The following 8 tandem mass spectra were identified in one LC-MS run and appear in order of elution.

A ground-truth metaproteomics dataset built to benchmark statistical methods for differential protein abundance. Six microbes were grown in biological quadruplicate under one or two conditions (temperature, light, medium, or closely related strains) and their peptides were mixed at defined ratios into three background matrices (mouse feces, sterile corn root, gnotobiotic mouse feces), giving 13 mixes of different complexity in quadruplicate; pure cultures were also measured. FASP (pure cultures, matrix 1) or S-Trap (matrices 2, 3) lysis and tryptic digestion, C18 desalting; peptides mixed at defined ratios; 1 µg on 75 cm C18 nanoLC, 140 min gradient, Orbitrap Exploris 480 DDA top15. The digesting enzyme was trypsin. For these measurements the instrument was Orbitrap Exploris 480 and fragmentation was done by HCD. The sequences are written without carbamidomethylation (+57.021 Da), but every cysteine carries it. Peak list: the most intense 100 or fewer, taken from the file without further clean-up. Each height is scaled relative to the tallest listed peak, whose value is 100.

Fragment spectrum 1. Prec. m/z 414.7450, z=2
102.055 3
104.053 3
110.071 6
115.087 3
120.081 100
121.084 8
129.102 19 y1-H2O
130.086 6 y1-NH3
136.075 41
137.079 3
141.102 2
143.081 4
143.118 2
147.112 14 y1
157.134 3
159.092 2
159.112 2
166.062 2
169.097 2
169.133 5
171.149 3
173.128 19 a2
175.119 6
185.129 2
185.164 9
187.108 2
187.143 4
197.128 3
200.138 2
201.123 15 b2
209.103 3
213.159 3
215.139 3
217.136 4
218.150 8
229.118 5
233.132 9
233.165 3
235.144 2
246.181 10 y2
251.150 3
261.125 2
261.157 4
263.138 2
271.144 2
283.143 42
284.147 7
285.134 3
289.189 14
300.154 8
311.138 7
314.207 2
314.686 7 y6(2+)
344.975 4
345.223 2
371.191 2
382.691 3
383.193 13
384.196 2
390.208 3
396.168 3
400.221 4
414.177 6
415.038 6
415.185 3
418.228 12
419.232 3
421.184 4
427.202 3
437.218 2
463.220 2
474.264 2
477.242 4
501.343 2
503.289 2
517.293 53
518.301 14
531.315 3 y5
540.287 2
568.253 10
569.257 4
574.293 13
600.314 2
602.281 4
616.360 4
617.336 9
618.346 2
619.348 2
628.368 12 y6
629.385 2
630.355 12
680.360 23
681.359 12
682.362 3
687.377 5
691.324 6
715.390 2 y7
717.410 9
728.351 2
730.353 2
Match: LSPAVDVK [0.90]
Modifications: none
Molecular formula: C37H65N9O12

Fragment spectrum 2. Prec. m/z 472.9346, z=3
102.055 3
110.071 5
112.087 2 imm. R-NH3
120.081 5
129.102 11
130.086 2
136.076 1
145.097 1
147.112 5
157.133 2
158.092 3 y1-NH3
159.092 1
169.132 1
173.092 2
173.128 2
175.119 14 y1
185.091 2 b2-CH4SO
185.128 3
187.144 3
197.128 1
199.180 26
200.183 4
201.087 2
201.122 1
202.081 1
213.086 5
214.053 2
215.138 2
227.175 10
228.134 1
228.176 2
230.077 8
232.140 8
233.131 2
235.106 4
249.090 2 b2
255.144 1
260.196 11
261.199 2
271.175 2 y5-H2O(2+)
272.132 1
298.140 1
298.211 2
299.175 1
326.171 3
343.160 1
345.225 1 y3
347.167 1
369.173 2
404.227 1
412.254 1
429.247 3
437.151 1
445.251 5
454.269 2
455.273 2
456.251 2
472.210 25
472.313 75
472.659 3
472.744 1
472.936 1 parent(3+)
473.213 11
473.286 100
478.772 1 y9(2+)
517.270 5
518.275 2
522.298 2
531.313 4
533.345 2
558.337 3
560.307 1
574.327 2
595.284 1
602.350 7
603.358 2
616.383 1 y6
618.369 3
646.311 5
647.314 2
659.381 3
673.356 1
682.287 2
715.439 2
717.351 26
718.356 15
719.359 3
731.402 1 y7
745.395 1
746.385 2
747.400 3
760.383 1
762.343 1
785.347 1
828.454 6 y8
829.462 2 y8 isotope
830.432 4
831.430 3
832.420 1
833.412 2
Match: TM(+15.99)IVKPDGTLVAR [0.90]
Modifications: oxidation on M2
Molecular formula: C61H109N17O19S

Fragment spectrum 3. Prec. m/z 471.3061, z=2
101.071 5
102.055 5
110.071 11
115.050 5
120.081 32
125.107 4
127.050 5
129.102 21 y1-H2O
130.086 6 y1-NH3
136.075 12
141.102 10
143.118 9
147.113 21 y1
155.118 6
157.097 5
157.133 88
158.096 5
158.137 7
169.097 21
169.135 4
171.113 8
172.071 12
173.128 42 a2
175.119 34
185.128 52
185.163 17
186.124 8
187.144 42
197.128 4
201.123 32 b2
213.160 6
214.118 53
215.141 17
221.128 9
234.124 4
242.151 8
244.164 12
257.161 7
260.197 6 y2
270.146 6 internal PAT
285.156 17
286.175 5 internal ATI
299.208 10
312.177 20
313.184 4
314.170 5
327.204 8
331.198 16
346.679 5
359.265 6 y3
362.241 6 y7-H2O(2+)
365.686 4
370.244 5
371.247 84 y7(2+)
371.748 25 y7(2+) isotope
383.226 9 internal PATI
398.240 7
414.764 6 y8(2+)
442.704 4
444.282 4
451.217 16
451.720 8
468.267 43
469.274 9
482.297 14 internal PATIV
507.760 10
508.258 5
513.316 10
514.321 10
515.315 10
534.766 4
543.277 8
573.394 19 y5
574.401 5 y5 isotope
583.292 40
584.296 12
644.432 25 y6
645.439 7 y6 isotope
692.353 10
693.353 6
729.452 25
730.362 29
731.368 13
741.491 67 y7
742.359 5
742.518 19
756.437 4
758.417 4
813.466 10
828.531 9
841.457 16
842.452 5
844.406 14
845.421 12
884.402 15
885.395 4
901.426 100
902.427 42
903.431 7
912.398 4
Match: LSPATIVLK [0.99]
Modifications: none
Molecular formula: C44H80N10O12
Probably mixed in: GGVIAIGNFDGVHR (3+, m/z 471.25): 115.050 = b2, 175.119 = y1, 214.118 = b3, 312.177 = y2, 327.204 = b4, 398.240 = b5, 468.267 = y4, 583.292 = y5, 730.362 = y6, 844.406 = y7, 901.426 = y8

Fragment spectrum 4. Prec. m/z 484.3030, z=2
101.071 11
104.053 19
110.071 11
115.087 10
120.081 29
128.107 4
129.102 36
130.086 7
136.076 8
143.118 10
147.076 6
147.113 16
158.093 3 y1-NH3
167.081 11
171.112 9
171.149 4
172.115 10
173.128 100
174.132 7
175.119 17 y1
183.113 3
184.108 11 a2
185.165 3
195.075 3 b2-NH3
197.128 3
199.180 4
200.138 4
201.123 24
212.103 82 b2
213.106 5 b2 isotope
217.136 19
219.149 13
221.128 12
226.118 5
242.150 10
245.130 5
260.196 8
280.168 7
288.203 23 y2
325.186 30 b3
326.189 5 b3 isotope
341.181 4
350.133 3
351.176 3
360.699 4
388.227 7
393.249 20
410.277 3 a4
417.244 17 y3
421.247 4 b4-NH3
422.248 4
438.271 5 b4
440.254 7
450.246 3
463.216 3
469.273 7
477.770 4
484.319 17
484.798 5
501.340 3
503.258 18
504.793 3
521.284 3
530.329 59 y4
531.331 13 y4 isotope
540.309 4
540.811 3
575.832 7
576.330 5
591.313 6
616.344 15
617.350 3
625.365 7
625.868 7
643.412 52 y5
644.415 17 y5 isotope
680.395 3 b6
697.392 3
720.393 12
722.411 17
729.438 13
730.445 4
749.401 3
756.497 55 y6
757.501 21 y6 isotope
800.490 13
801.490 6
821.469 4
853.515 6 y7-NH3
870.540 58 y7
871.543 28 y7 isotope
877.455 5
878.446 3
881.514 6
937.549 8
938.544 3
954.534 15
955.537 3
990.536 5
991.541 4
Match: PNLLLELR [0.98]
Modifications: none
Molecular formula: C44H78N12O12
Probably mixed in: MLGLKPDKVPQLLDVNR (4+, m/z 484.78): 245.130 = b2, 388.227 = y3, 503.258 = y4, 616.344 = y5, 954.534 = y8

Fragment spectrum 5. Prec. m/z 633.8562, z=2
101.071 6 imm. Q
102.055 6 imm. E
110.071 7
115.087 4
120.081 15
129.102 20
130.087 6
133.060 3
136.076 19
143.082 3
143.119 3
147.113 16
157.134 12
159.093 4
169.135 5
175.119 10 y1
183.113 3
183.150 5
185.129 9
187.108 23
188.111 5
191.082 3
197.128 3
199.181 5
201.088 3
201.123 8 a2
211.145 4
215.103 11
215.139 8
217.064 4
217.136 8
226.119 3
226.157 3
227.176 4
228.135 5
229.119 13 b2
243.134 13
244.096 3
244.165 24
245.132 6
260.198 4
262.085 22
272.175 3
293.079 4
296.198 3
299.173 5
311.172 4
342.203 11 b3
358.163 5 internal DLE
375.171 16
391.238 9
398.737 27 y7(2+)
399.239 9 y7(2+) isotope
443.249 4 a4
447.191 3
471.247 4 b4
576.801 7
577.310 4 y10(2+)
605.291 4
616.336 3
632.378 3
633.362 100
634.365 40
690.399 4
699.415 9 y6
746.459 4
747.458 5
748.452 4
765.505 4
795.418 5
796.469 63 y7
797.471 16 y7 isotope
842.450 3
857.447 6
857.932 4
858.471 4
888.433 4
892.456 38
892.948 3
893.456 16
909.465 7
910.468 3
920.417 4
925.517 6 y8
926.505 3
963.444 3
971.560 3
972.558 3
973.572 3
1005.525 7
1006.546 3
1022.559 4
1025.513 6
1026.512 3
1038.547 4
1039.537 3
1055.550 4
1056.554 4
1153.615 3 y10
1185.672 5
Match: LDLEPPVQLSR [0.99]
Modifications: none
Molecular formula: C56H95N15O18

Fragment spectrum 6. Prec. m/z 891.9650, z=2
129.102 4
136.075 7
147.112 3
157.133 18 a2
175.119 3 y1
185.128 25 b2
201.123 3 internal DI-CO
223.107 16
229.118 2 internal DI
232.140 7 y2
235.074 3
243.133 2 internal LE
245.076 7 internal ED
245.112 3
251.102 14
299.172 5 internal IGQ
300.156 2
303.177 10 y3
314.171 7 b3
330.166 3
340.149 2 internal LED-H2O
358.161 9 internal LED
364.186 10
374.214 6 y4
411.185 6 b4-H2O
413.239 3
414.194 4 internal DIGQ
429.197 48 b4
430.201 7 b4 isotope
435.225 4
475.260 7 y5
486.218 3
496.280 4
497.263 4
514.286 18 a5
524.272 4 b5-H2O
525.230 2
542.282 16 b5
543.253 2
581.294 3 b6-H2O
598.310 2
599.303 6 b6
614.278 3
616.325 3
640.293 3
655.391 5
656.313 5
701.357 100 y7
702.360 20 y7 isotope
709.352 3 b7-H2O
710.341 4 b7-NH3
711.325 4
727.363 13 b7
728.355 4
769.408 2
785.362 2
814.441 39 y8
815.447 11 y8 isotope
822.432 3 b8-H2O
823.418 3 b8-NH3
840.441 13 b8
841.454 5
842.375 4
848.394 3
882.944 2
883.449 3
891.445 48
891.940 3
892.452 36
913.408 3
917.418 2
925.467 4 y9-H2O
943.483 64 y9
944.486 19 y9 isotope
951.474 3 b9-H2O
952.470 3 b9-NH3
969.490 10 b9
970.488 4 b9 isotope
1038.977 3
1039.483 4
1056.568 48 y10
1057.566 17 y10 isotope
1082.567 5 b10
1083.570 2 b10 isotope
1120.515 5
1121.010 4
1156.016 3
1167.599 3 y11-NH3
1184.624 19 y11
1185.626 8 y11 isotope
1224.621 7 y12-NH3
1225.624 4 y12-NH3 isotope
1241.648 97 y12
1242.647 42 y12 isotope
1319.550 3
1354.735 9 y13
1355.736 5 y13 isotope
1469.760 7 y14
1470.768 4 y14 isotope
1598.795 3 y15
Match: ALEDIGQLELPETAAGR [0.99]
Modifications: none
Molecular formula: C76H127N21O28
Probably mixed in: SYLAYGSVLSDAKDYQAMATNYDK (3+, m/z 892.08): 147.112 = y1, 251.102 = b2, 364.186 = b3, 435.225 = b4, 640.293 = y5, 842.375 = y7, 913.408 = y8, 1319.550 = y11

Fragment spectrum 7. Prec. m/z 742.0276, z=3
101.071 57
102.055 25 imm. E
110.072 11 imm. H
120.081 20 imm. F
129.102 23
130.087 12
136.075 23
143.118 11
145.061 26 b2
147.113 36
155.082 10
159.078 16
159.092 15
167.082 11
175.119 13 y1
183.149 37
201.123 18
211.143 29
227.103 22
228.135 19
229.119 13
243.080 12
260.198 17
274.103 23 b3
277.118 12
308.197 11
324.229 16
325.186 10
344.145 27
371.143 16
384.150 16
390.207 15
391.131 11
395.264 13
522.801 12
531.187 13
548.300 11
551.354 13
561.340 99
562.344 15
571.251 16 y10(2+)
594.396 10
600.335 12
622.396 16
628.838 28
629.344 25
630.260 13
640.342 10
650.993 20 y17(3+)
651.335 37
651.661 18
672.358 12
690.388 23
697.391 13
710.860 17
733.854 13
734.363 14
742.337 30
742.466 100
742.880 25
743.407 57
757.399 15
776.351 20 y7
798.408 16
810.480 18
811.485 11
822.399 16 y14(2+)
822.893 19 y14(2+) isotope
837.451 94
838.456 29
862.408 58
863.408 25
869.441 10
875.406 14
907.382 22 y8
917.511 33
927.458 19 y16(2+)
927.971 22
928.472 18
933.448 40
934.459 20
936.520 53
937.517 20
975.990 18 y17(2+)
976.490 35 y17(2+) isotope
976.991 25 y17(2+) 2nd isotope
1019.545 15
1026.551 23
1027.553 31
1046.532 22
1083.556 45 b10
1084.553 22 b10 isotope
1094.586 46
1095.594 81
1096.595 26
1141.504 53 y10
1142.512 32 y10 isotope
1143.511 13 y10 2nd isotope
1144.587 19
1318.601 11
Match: SGEPPIFLEIPHMTENAGER [0.90]
Modifications: none
Molecular formula: C97H150N26O32S

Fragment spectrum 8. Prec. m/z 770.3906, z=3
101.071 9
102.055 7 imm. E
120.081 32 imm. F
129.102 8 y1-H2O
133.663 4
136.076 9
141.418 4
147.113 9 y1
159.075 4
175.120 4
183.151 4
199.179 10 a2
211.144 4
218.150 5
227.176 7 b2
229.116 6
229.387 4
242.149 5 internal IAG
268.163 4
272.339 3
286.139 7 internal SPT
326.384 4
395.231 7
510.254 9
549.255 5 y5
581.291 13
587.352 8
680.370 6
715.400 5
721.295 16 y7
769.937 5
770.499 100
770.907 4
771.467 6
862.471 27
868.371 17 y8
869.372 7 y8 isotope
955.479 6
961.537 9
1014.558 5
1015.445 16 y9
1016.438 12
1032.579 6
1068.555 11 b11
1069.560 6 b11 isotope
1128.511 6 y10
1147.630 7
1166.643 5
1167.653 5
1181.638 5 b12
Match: LIAGLESPTEGLIFFGDEDASK [0.90]
Modifications: none
Molecular formula: C104H161N23O36